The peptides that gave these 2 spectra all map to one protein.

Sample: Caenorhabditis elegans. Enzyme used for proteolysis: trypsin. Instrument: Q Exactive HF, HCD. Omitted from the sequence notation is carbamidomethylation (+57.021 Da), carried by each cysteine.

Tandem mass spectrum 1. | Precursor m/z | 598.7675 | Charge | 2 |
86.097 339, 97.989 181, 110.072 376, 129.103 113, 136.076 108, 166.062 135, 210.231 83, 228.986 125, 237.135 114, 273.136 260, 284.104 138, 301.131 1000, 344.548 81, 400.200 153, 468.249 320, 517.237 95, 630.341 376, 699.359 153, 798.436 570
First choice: YHVS(ph)PLMNR
Conf.: almost certain
Explained peaks: immonium L/I 86.097; immonium H 110.072; immonium Y 136.076; int. HV 237.135; a2 273.136; b4 2+ 284.104; b2 301.131; b3 400.200; y8-H3PO4 2+ 468.249; y8 2+ 517.237; y5 630.341; y6-H3PO4 699.359; y7-H3PO4 798.436

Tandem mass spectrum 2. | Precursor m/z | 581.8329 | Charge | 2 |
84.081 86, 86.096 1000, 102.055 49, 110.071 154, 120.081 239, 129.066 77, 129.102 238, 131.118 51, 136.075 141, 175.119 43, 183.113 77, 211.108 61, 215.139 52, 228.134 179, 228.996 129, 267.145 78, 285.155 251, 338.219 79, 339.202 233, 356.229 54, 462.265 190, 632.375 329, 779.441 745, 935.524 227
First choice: LNGVFGISLSR
Conf.: almost certain
Explained peaks: immonium L/I 86.096; immonium F 120.081; y1 175.119; b2-NH3 211.108; b2 228.134; b3-H2O 267.145; b3 285.155; y4 462.265; y6 632.375; y7 779.441; y9 935.524

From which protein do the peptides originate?
Rho GTPase-activating protein syd-1 (syd-1, Q86NH1).

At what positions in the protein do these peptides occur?
YHVSPLMNR (585-593), LNGVFGISLSR (749-759).

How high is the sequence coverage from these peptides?
covered=20; length=987 residues; coverage=2%